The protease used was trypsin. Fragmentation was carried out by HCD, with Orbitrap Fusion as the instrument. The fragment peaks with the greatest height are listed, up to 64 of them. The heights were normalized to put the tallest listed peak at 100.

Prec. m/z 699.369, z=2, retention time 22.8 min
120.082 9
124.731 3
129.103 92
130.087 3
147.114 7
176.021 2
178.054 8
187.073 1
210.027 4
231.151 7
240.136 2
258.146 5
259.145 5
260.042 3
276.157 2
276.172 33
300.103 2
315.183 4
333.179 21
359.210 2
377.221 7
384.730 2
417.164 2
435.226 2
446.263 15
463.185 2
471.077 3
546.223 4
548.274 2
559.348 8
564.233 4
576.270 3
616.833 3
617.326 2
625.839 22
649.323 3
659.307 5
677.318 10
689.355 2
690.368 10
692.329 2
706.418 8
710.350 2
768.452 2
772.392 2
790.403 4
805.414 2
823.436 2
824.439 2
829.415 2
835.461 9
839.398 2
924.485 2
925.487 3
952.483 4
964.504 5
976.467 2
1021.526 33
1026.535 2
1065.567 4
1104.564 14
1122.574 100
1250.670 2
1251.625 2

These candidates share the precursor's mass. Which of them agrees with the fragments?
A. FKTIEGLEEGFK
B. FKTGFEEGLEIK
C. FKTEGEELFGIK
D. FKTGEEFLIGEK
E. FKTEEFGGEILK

FKTGEEFLIGEK, labeled D. The counts of b and y ions that match are 9 for A, 12 for B, 11 for C, 18 for D and 10 for E.

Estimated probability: 0.99
Fragment annotation:
- 120.082: immonium F
- 129.103: y1-H2O
- 130.087: y1-NH3
- 147.114: y1
- 187.073: internal GE
- 258.146: y2-H2O
- 259.145: b2-NH3
- 276.157: y2
- 276.172: b2
- 333.179: y3
- 359.210: b3-H2O
- 377.221: b3
- 417.164: internal TGEE
- 446.263: y4
- 463.185: internal GEEF
- 559.348: y5
- 616.833: y11-H2O++
- 617.326: y11-NH3++
- 625.839: y11++
- 690.368: prec-H2O++
- 692.329: b6
- 706.418: y6
- 835.461: y7
- 839.398: b7
- 924.485: a8
- 925.487: a8 M+1
- 952.483: b8
- 964.504: y8
- 1021.526: y9
- 1065.567: b9
- 1250.670: y11
- 1251.625: b11